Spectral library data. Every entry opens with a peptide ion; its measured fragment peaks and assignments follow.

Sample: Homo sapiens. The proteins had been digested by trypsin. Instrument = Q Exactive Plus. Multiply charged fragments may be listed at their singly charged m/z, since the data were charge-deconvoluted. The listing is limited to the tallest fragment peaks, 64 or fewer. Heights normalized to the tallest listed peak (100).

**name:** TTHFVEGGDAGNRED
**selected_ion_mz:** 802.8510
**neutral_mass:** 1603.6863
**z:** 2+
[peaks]
110.071 4 "Imm-H"
158.655 4
215.910 1
229.646 1
288.200 1
322.152 2 "b3-18"
340.160 10 "b3"
409.463 2
447.230 1
487.226 5 "b4"
534.743 1
586.299 3 "b5"
634.599 2
645.366 2
661.288 3 "y6"
689.319 15
696.279 3
696.436 2
704.265 7
704.412 1
705.282 4
715.342 2 "b6"
744.807 1
753.320 3
772.344 1
780.831 1
792.573 1
890.350 4 "y9"
1019.400 14 "y10"
1096.680 1
1118.471 10 "y11"
1119.450 1
1265.534 15 "y12"
1346.564 6
1363.533 15
1402.593 26 "y13"
1471.656 3 "b14"
1586.678 3
1604.693 100 "p"
Estimated probability: 0.99